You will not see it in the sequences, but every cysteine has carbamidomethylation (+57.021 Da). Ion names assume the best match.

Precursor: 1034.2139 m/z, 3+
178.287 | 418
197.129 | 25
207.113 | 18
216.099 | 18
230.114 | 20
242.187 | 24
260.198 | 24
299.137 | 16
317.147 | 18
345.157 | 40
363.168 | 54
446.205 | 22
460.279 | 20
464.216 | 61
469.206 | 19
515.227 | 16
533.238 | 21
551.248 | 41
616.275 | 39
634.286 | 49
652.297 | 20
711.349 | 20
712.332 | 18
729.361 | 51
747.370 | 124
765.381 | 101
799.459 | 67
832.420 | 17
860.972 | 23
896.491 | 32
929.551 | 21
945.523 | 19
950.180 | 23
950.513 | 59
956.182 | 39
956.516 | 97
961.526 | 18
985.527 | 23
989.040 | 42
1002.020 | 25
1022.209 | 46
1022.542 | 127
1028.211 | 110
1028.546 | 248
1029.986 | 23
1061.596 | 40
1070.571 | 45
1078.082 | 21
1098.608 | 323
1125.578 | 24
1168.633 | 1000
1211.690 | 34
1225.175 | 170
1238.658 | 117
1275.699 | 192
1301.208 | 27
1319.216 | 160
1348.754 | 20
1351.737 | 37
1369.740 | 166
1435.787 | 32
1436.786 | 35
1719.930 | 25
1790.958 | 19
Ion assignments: internal-PV 197.129; a2+ 207.113; internal-SQ 216.099; internal-QT 230.114; y2-H2O+ 242.187; y2+ 260.198; internal-SQT-H2O 299.137; internal-SQT 317.147; b3-H2O+ 345.157; b3+ 363.168; b4-H2O+ 446.205; y4+ 460.279; b4+ 464.216; b5-H2O+ 533.238; b5+ 551.248; b6-H2O+ 634.286; b6+ 652.297; b7-H2O+ 747.370; b7+ 765.381; y7+ 799.459; y18++ 945.523; y27+++ 956.182; y27+++ iso1 956.516; y19++ 989.040; b19++ 1002.020; prec-H2O+++ 1028.211; prec-NH3+++ 1028.546; y20++ 1070.571; y10+ 1098.608; y22++ 1168.633; y11+ 1211.690; y23++ 1225.175; y24++ 1275.699; y25++ 1319.216; y12+ 1348.754; y26++ 1369.740; y13+ 1435.787; y13+ iso1 1436.786; y16+ 1719.930; y17+ 1790.958
Top candidate: FSQTSTLPVYSVAGQVSHIPTTPELAELK [very strong]
PTMs: none
Chemical formula: C140H222N34O45
Theoretical neutral mass: 3099.6128 Da
Mass error: +2.3 ppm
Intensity explained: 74%
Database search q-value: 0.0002
Protein match: tRNA 5-methylaminomethyl-2-thiouridine biosynthesis bifunctional protein MnmC (mnmC, P77182)
Location: 468-496
Residues whose order the peaks leave open: F1-S2, P8-V9, G14-V16, P20-T22, P23-L25, A26-E27, L28-K29

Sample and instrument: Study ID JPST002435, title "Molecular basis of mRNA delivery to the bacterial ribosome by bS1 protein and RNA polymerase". Sampled organism(s): Escherichia coli. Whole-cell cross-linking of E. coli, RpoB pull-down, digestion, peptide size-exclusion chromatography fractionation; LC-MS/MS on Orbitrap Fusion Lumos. Experimental condition: fraction: peptide SEC fraction 6. The proteins underwent trypsin digestion. Acquisition: HCD on Orbitrap Fusion Lumos.